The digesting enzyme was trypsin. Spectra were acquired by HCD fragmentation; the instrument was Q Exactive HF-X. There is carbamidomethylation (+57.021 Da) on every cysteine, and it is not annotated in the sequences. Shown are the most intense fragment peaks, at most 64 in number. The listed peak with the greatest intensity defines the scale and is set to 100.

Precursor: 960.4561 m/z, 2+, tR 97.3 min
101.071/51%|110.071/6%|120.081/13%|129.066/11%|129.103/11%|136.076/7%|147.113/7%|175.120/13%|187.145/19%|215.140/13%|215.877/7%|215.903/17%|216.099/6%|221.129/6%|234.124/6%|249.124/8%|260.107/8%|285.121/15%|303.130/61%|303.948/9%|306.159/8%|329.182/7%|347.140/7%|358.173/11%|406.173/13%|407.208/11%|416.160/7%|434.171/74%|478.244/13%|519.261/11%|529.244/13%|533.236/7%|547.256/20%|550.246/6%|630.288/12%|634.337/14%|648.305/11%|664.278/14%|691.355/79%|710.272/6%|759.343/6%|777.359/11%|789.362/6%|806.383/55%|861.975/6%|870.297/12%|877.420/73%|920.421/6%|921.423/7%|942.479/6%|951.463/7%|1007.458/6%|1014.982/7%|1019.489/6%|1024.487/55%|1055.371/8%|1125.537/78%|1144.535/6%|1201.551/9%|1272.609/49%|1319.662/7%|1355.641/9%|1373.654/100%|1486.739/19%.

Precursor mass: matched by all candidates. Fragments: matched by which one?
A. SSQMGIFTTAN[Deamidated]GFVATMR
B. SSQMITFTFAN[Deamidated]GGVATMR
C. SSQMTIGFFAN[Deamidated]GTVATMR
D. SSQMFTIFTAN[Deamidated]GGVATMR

(B)

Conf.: very strong, 99%
Assignments: [(101.071, "immonium Q"), (120.081, "immonium F"), (175.120, "y1+"), (187.145, "internal IT-CO"), (215.140, "internal IT"), (216.099, "internal SQ"), (221.129, "internal TF-CO"), (249.124, "internal TF"), (260.107, "internal QM"), (285.121, "b3-H2O+"), (303.130, "b3+"), (306.159, "y2+"), (329.182, "internal GVAT"), (347.140, "internal SQM"), (406.173, "a4+"), (407.208, "y3+"), (416.160, "b4-H2O+"), (434.171, "b4+"), (478.244, "y4+"), (519.261, "a5+"), (529.244, "b5-H2O+"), (547.256, "b5+"), (630.288, "b6-H2O+"), (634.337, "y6+"), (648.305, "b6+"), (691.355, "y7+"), (777.359, "b7-H2O+"), (789.362, "y8-NH3+"), (806.383, "y8+"), (877.420, "y9+"), (1007.458, "y10-NH3+"), (1024.487, "y10+"), (1125.537, "y11+"), (1272.609, "y12+"), (1355.641, "y13-H2O+"), (1373.654, "y13+"), (1486.739, "y14+")]